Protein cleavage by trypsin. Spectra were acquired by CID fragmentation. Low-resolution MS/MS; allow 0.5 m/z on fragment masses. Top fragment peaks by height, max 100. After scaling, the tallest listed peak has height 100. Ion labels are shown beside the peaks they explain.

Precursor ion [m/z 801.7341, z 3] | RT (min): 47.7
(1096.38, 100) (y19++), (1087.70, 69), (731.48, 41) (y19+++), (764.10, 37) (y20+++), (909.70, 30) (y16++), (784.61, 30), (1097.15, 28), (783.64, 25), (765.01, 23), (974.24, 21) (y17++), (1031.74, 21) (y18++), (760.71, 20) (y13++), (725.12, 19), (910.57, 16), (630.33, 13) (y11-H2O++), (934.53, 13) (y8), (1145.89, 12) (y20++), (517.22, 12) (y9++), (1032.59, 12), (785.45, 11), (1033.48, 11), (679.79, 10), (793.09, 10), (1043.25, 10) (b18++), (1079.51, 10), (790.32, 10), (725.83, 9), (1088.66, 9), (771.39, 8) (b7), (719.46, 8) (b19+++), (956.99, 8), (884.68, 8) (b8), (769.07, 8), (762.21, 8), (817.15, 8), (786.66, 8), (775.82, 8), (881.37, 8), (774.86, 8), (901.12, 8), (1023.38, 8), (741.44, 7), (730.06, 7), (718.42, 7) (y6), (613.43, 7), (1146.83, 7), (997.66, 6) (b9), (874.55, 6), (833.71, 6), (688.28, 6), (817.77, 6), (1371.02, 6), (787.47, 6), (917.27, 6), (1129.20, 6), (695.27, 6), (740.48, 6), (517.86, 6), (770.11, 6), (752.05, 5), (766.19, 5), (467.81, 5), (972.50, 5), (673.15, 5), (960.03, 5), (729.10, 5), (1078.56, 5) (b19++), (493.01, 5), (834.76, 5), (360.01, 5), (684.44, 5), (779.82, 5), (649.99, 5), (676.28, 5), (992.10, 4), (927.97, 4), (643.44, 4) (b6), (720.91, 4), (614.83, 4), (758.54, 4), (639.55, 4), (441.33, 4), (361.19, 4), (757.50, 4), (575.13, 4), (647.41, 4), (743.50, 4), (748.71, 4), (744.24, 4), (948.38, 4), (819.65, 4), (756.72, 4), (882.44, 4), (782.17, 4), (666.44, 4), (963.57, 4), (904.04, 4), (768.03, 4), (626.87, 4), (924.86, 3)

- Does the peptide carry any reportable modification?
  None to report.

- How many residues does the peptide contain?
  A total of 21 residues.

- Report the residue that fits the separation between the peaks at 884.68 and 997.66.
  Measured gap 112.98 versus residue mass 113.08: a match to leucine or isoleucine (L/I).

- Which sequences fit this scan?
  * IVEDEGKLLEEDVTDNREATK	very strong

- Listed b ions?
  b6, b7, b8, b9, b18 and b19.